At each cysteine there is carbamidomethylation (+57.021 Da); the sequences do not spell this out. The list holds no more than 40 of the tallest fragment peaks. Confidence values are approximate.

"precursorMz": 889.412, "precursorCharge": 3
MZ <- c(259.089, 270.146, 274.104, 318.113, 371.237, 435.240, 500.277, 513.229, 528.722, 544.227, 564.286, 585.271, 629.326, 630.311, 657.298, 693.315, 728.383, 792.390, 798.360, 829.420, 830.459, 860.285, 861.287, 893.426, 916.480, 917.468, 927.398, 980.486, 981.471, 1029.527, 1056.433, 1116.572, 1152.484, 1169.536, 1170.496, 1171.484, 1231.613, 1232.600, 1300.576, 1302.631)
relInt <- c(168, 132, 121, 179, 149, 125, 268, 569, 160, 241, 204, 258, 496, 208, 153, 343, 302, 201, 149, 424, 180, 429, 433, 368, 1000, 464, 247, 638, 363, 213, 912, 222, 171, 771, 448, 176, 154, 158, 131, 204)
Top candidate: TPANEPSTEELMADSLSTVEEIM[Oxidation]R
Estimated probability: 98%
Modified residues: oxidation on M23
Theoretical neutral mass: 2665.2099 Da
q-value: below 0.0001
Annotation: b3 270.15 | int(ADS) 274.10 | int(MAD) 318.11 | y3-CH4SO 371.24 | y3 435.24 | b5 513.23 | int(PSTEE) 544.23 | y4 564.29 | y5-CH4SO 629.33 | y5 693.32 | y6 792.39 | b8 798.36 | y7 893.43 | b9 927.40 | y8 980.49 | b10 1056.43 | b11-NH3 1152.48 | b11 1169.54 | y11-CH4SO 1231.61 | b12 1300.58

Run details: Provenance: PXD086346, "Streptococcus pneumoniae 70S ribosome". The sample comes from Streptococcus pneumoniae TIGR4. Sample conditions: strain: TIGR4; material: purified 70S ribosome; genotype: wild type; extract: in-gel trypsin digest, three gel slices. Proteins were cut into peptides with trypsin. Instrument | Q Exactive HF.